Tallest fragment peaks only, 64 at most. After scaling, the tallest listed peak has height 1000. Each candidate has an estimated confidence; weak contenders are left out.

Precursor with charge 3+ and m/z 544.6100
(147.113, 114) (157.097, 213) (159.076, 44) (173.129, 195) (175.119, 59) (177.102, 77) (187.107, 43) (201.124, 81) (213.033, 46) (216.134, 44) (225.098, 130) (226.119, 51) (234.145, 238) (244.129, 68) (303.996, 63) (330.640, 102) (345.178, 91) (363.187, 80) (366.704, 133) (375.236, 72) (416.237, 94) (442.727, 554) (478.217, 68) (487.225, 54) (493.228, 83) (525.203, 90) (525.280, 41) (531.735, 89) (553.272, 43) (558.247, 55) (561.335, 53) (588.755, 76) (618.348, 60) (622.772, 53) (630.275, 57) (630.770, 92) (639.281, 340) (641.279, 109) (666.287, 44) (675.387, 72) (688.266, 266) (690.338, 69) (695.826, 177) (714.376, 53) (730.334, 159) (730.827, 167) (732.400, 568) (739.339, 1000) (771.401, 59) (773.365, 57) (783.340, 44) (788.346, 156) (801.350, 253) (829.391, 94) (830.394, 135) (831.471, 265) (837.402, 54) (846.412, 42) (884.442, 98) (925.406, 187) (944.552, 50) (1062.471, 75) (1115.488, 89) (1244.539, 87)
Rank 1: SHGQDYLVGNK[Carboxymethyl]LSR - 75%
Neutral mass: 1630.808 Da
Fragment matches:
(147.113, 114)(?) (157.097, 213)(?) (159.076, 44)(?) (173.129, 195)(?) (175.119, 59)(y1) (177.102, 77)(?) (187.107, 43)(?) (201.124, 81)(?) (213.033, 46)(?) (216.134, 44)(?) (225.098, 130)(b2) (226.119, 51)(?) (234.145, 238)(?) (244.129, 68)(?) (303.996, 63)(?) (330.640, 102)(?) (345.178, 91)(?) (363.187, 80)(?) (366.704, 133)(y6++) (375.236, 72)(y3) (416.237, 94)(y7++) (442.727, 554)(?) (478.217, 68)(?) (487.225, 54)(?) (493.228, 83)(?) (525.203, 90)(b5) (525.280, 41)(?) (531.735, 89)(?) (553.272, 43)(?) (558.247, 55)(?) (561.335, 53)(y4) (588.755, 76)(?) (618.348, 60)(?) (622.772, 53)(?) (630.275, 57)(?) (630.770, 92)(?) (639.281, 340)(?) (641.279, 109)(?) (666.287, 44)(?) (675.387, 72)(y5) (688.266, 266)(b6) (690.338, 69)(?) (695.826, 177)(?) (714.376, 53)(?) (730.334, 159)(?) (730.827, 167)(?) (732.400, 568)(y6) (739.339, 1000)(?) (771.401, 59)(?) (773.365, 57)(?) (783.340, 44)(b7-H2O) (788.346, 156)(?) (801.350, 253)(b7) (829.391, 94)(?) (830.394, 135)(?) (831.471, 265)(y7) (837.402, 54)(?) (846.412, 42)(?) (884.442, 98)(?) (925.406, 187)(?) (944.552, 50)(y8) (1062.471, 75)(?) (1115.488, 89)(?) (1244.539, 87)(?)

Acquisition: Organism(s): Bos taurus. Sample details: material: testes parenchyma. Enzyme: trypsin. How were the spectra acquired? On Q Exactive, using HCD.